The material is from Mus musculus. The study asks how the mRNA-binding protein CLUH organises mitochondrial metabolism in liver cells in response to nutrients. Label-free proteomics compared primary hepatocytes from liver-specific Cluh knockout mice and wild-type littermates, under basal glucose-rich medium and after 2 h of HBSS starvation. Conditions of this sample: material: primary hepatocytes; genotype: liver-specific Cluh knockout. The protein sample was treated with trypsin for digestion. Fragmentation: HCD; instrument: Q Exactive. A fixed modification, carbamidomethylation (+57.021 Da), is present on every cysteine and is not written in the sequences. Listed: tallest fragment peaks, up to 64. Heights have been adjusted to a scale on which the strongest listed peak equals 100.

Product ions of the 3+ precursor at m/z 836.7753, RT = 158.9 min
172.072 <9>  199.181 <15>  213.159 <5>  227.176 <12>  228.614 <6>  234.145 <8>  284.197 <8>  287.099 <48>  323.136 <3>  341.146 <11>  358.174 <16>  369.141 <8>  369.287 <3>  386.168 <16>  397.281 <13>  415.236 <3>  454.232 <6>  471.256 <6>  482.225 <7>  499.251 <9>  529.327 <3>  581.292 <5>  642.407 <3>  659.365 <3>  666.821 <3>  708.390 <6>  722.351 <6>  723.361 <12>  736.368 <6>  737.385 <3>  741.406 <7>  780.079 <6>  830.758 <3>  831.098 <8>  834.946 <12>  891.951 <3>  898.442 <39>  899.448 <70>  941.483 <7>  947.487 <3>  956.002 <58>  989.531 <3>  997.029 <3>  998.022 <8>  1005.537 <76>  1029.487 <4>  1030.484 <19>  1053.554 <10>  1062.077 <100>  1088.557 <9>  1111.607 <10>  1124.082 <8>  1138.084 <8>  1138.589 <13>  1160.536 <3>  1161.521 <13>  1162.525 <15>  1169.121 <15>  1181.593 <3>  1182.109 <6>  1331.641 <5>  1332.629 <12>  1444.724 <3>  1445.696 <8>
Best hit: GNDVLVIECNLRASRSFPFVSK (0.90)
Modified residues: only the fixed ones; Elemental formula: C110H178N32O33S; Precursor mass error: +3.4 ppm; Matched intensity: 65%; Organism: Mus musculus; Neutral mass: 2507.304 Da
Fragment annotation: 234.145 [y2], 834.946 [y14^2], 899.448 [y15^2], 956.002 [y16^2], 1005.537 [y17^2], 1062.077 [y18^2], 1111.607 [y19^2], 741.406 [y19^3], 1169.121 [y20^2], 172.072 [b2], 287.099 [b3], 386.168 [b4], 499.251 [b5], 1088.557 [b19^2], 1138.084 [b20^2], 1181.593 [b21^2], 947.487 [y16-17^2], 997.029 [y17-17^2], 1053.554 [y18-17^2], 369.141 [b4-17], 482.225 [b5-17], 581.292 [b6-17], 358.174 [a4], 471.256 [a5], 830.758 [precursor-18^3], 831.098 [precursor-17^3], 213.159 [int VL], 1138.589 [b20^2 M+1]